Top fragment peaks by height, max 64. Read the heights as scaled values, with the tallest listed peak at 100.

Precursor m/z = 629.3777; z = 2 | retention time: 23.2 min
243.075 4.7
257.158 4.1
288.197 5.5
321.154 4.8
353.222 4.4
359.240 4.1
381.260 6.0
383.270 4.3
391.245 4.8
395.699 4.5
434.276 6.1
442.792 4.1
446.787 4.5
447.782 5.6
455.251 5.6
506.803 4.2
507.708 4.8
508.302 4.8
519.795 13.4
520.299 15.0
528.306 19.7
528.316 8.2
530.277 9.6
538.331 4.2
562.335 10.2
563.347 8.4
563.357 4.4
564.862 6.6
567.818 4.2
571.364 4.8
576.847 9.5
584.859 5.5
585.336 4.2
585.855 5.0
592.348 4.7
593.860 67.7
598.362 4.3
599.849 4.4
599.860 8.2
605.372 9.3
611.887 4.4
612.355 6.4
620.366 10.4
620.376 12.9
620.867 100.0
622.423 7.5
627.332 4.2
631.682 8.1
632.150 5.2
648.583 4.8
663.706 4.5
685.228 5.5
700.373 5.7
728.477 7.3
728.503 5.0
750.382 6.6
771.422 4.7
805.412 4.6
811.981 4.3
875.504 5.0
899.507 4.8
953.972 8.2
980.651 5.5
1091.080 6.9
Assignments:
  359.24 y3
  434.28 y7-NH3++
  442.79 y7++
  519.80 b8-NH3++
  520.30 b8-NH3++ iso1
  528.31 b8++
  530.28 b4
  564.86 y9++
  584.86 b9++
  598.36 y5-NH3
  620.37 precursor-H2O++
  620.87 precursor-NH3++
  728.48 y6
  771.42 b6
  899.51 b7
  980.65 y8-NH3
Matches:
- (ac)-SMLRLQKRLA (confidence 99%)
Modifications: acetylation on the N-terminus; Elemental formula: C54H100N18O14S; Calculated mass: 1256.7387 Da; Bond coverage: 7 of 9; Observed mass: 1256.741 Da

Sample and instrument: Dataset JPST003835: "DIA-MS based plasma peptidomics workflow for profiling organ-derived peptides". The sample derives from Mus musculus. Sample details: material: pancreas; extract: endogenous peptide extract. A protease was not used on the sample before the peptides were measured. MS/MS acquired on timsTOF HT.